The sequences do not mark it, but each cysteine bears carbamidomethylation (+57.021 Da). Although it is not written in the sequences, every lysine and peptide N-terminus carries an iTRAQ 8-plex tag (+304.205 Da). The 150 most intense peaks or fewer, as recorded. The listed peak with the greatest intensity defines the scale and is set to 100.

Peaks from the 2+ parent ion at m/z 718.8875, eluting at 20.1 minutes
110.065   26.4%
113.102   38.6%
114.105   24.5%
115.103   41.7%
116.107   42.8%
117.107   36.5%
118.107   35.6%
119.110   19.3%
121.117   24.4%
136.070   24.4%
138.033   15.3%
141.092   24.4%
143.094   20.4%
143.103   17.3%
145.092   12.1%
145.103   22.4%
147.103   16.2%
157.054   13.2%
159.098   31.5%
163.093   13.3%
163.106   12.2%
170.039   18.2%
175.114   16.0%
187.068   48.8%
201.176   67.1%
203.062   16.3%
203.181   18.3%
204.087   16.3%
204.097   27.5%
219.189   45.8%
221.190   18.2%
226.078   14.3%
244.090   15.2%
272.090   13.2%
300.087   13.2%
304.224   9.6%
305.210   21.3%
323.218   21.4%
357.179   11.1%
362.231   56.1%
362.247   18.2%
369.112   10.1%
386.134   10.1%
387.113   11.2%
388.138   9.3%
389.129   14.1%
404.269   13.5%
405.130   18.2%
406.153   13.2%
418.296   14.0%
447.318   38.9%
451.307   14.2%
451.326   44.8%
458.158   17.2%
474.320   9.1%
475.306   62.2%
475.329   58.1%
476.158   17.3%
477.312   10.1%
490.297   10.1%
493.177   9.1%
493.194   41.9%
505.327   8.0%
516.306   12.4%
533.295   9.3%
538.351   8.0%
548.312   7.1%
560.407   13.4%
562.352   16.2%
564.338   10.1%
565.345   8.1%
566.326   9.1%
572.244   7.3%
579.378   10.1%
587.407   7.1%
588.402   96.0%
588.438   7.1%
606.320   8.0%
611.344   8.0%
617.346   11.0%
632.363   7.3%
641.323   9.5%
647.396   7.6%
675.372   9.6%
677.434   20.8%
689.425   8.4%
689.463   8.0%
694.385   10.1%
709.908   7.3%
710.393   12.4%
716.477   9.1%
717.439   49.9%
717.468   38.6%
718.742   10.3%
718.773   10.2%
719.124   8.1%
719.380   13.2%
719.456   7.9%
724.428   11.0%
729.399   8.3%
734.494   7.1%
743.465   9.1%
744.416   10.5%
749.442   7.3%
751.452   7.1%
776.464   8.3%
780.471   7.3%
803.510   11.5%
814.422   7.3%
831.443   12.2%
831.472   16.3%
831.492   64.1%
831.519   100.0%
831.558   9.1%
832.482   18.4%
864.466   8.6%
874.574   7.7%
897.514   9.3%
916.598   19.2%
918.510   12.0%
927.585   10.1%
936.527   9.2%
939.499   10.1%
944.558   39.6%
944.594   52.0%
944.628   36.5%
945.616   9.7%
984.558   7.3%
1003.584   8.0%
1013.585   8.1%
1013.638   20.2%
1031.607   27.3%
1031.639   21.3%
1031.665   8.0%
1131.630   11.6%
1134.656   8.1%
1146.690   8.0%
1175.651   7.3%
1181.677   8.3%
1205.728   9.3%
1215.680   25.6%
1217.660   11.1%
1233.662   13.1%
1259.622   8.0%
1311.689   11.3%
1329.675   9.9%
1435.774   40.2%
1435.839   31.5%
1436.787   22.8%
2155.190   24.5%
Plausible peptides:
  GIIENISN(deam)SNA (medium)
Fragment ions: tag reporter (113.10), tag reporter (114.11), tag reporter (115.10), tag reporter (116.11), tag reporter (117.11), tag reporter (118.11), tag reporter (119.11), tag reporter (121.12), y2-NH3 (187.07), y2 (204.10), cleaved tag (305.21), internal IEN (357.18), b1 (362.23), y4-H2O (388.14), y4-NH3 (389.13), y4 (406.15), a2 (447.32), y5-NH3 (476.16), y5 (493.19), a3 (560.41), b3 (588.40), b5 (831.49), b6 (944.56), b7-H2O (1013.59), b7 (1031.61), b9 (1233.66), b10-H2O (1329.68)

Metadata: The biological source of the sample is Arachis hypogaea. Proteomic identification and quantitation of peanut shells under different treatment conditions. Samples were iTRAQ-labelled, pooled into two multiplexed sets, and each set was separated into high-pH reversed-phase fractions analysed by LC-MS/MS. Sample details: run type: fraction series; material: shell; extract: high-pH reversed-phase peptide fraction; itraq channels: mixed treatment conditions. The peptides result from digestion with trypsin. Run on TripleTOF 5600.